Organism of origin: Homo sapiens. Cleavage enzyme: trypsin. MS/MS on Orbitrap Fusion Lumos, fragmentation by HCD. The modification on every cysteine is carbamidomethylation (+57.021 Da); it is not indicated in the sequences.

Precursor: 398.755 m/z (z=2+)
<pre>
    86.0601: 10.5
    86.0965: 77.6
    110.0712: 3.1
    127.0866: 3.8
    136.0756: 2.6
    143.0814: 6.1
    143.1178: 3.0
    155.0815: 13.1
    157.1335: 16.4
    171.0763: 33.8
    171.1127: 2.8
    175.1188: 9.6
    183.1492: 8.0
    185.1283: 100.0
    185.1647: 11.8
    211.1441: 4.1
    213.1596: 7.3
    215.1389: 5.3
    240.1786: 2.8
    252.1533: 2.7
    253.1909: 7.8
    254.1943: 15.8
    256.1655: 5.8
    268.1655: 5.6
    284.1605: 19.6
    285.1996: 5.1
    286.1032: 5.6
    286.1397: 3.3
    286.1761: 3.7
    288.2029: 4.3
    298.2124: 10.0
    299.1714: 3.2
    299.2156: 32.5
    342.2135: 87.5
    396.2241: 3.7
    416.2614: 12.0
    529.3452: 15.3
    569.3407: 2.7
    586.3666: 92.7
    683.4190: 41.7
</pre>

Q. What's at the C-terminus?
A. R, that is, arginine.

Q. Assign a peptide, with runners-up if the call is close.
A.
  LPGLQLR, 99%

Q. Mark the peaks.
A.
imm(L/I): 86.0965
PG-CO internal: 127.0866
GL-CO internal: 143.1178
PG internal: 155.0815
GL internal: 171.1127
y(1): 175.1188
a(2): 183.1492
b(2): 211.1441
b(3): 268.1655
y(2): 288.2029
GLQ internal: 299.1714
y(6) 2+: 342.2135
PGLQ internal: 396.2241
y(3): 416.2614
y(4): 529.3452
y(5)-NH3: 569.3407
y(5): 586.3666
y(6): 683.4190